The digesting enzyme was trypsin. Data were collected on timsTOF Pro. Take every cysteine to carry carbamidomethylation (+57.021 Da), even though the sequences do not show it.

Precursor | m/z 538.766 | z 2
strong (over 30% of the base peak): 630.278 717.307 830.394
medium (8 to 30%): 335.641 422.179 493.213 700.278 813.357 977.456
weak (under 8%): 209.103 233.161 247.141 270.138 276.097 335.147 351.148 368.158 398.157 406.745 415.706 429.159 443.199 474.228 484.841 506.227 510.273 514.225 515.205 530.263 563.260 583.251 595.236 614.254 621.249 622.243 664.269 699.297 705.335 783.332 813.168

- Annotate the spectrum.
    209.103 internal-HA
  247.141 b2
  335.147 y2
  415.706 y7++
  422.179 y3
  493.213 y4
  530.263 p-NH3++
  630.278 y5
  699.297 y6-H2O
  700.278 y6-NH3
  717.307 y6
  813.357 y7-NH3
  830.394 y7
  977.456 y8

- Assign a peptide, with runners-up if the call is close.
  1. VFLSHASCR: very high

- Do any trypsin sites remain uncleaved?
  No missed cleavages.

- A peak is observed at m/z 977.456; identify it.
  The peak at m/z 977.456 belongs to y8, i.e. the last 8 residues (FLSHASCR), charge 1+.